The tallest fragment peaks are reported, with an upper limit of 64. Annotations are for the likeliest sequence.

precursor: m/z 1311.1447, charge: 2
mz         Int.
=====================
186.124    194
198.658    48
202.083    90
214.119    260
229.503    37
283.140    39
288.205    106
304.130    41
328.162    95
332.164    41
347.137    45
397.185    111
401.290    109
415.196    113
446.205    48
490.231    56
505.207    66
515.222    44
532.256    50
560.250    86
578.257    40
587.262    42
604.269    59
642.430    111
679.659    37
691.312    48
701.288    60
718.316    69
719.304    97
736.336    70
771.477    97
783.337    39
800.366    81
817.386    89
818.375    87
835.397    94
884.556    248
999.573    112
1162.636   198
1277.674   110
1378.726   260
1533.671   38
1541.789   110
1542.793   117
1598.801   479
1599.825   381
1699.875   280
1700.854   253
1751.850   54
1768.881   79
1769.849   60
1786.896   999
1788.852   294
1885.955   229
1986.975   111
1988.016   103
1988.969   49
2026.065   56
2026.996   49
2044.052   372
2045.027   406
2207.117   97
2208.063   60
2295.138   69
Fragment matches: {"a2": 186.12, "int. NS": 202.08, "b2": 214.12, "y2": 288.21, "b3": 328.16, "b4-H2O": 397.19, "y3": 401.29, "b4": 415.20, "b5-H2O": 560.25, "b5": 578.26, "y5": 642.43, "b7-H2O": 718.32, "b7-NH3": 719.30, "b7": 736.34, "y6": 771.48, "b8-H2O": 817.39, "b8-NH3": 818.38, "b8": 835.40, "y7": 884.56, "y8": 999.57, "y9": 1162.64, "y10": 1277.67, "y11": 1378.73, "y12": 1541.79, "y12 13C": 1542.79, "y13": 1598.80, "y14": 1699.88, "y15-H2O": 1768.88, "y15-NH3": 1769.85, "y15": 1786.90, "y16": 1885.96, "y17": 1986.98, "y18-NH3": 2027.00, "y18": 2044.05, "y19": 2207.12}
Suggested sequence: NVNSYGTVSTGYTDYDLEQIILR
Probability correct: 99%
Elemental formula: C115H177N29O41
Error: +3.5 ppm
Intensity explained: 69%
Bond coverage: 19 of 22
Measured neutral mass: 2620.275 Da
Specificity: one end was not made by the enzyme
Order taken from the database: N1-V2, Q19-I20, L22-R23

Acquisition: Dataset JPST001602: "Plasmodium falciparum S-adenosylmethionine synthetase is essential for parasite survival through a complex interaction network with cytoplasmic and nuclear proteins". Recorded for this sample: organism: Plasmodium falciparum; strain: NF54; extract: streptavidin pull-down of biotinylated proteins; method: nanoLC-MS/MS Orbitrap Exploris 480 DDA positive mode. The peptides come from proteins digested with trypsin. MS2 fragmentation method: HCD.